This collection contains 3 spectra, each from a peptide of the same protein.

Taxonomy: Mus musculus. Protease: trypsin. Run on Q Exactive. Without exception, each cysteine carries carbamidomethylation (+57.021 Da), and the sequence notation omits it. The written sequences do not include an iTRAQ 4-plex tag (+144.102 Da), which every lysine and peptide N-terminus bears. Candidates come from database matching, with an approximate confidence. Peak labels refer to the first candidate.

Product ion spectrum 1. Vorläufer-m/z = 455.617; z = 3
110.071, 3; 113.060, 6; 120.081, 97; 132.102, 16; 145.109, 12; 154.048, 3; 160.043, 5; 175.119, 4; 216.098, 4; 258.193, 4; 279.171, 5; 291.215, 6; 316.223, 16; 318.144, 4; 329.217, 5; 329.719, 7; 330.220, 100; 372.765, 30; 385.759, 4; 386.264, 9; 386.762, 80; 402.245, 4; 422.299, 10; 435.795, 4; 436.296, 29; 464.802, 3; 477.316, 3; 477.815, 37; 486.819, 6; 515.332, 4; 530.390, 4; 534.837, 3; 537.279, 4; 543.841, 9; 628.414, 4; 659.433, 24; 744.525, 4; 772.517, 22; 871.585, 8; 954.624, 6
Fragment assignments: b3++ 330.22 | imm. F 120.08 | b4++ 386.76 | b6-H2O++ 477.82 | b5++ 436.30 | b3 659.43 | b4 772.52 | y1 132.10 | whole tag 145.11 | b7++ 543.84 | b5 871.59 | b6-H2O 954.62 | b6++ 486.82 | y2 279.17 | a4 744.53 | b1 258.19 | b2 530.39 | internal-KEI 515.33 | internal-KE 402.25 | internal-TN 216.10 | b7-H2O++ 534.84
Proposed peptide: LKEIVTNFL
Est. probability: 99%

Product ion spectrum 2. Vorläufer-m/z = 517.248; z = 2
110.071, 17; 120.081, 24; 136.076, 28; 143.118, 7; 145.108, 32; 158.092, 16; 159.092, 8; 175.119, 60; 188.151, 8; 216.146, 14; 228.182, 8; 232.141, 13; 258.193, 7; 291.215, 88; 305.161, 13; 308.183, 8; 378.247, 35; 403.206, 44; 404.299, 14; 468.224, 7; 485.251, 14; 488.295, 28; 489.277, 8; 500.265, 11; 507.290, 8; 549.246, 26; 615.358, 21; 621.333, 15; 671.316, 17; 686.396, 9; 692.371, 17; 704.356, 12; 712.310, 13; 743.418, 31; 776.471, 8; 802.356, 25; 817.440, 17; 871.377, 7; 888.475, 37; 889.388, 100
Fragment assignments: y1 175.12 | whole tag 145.11 | imm. Y 136.08 | b4 549.25 | y6 802.36 | imm. F 120.08 | y5 671.32 | y1-NH3 158.09 | y3 485.25 | b5 712.31 | y2-NH3 305.16 | b1 232.14 | y3-NH3 468.22
Proposed peptide: SMGEYFR
Est. probability: 98%

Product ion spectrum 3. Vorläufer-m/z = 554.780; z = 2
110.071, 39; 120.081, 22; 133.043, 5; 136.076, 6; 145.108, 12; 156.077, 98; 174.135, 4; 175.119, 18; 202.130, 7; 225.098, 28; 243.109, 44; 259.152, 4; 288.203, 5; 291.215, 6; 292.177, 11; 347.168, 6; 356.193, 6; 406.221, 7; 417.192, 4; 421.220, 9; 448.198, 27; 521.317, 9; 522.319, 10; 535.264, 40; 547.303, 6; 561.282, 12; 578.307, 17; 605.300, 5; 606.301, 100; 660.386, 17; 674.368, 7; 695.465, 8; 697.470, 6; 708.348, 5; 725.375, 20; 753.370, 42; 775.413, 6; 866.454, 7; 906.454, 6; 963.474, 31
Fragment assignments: b4 606.30 | y1 156.08 | y2 243.11 | b5 753.37 | b3 535.26 | imm. H 110.07 | y2-H2O 225.10 | imm. F 120.08 | a5 725.38 | a4 578.31 | whole tag 145.11 | b1 292.18 | b2 421.22 | b6 866.45 | y3 356.19
Proposed peptide: FENAFLSH
Est. probability: 99%

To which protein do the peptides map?
ATP synthase F(1) complex subunit alpha, mitochondrial (Atp5f1a, Q03265).

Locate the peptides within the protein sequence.
SMGEYFR (295-301), FENAFLSH (507-514), LKEIVTNFL (540-548).

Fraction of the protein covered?
24/553 residues (4%).